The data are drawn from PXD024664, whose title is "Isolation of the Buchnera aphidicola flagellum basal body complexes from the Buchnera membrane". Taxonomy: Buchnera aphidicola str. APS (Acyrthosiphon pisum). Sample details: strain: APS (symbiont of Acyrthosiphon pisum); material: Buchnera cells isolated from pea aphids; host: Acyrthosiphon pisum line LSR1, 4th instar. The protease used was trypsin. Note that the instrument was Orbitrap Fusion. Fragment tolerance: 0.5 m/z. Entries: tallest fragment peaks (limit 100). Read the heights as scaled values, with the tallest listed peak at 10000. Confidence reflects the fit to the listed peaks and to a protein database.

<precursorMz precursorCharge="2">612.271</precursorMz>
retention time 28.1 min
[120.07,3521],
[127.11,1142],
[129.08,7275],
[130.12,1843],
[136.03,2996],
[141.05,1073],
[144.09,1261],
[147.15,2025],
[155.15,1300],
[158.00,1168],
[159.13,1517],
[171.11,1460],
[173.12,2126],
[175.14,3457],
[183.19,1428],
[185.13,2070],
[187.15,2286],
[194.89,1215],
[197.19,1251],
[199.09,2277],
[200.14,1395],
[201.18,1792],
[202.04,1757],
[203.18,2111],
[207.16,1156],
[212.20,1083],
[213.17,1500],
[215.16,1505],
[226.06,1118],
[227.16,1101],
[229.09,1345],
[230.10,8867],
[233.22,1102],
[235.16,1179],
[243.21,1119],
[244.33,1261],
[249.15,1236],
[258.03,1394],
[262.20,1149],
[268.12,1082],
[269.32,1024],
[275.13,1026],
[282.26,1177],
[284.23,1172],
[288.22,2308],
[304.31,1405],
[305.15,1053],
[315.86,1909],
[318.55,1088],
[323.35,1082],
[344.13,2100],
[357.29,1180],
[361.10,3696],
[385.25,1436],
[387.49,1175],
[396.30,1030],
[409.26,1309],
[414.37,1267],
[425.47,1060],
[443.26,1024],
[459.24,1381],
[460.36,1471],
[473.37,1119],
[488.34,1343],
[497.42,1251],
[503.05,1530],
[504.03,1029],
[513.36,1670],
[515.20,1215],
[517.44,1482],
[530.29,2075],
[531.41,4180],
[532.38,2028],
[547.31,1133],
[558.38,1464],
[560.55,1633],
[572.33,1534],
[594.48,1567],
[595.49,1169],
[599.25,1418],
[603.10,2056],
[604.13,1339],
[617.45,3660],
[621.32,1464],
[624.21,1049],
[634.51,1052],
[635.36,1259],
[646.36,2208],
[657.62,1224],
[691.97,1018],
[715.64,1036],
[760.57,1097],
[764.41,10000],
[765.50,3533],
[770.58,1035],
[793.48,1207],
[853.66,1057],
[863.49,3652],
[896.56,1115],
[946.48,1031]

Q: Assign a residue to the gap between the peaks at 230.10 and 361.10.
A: They sit 131.00 apart, and that matches methionine (M) (residue mass 131.04).

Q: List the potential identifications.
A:
1. DNMVFSPEER: 99%

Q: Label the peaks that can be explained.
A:
764.41: y6
230.10: b2
361.10: b3
617.45: y5
863.49: y7
765.50: y6 isotope
120.07: immonium F
175.14: y1
344.13: b3-NH3
530.29: y4
213.17: b2-NH3
443.26: b4-NH3